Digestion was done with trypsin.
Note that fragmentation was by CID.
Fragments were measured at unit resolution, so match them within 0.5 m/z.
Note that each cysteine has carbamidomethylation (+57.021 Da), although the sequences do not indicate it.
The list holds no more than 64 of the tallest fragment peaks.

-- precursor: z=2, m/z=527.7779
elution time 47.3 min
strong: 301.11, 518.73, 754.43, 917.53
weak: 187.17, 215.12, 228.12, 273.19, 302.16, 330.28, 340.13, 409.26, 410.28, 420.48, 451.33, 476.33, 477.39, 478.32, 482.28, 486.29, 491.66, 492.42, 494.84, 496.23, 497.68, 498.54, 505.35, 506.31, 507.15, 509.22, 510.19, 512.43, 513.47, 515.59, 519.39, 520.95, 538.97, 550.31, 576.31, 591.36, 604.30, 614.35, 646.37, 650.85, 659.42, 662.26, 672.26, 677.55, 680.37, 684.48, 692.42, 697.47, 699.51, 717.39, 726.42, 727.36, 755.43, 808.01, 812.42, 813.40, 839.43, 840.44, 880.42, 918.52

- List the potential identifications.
  - HYGFVLYR, probability 0.99

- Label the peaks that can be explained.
  451.33,y3
550.31,y4
697.47,y5
754.43,y6
917.53,y7
301.11,b2
505.35,b4
604.30,b5
717.39,b6
880.42,b7
680.37,y5-NH3
340.13,b3-H2O
273.19,a2
330.28,a3
576.31,a5
518.73,precursor-H2O(2+)
755.43,y6+i
918.52,y7+i

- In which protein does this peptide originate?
  Beta-galactosidase (GLB1, P16278), residues 412 to 419.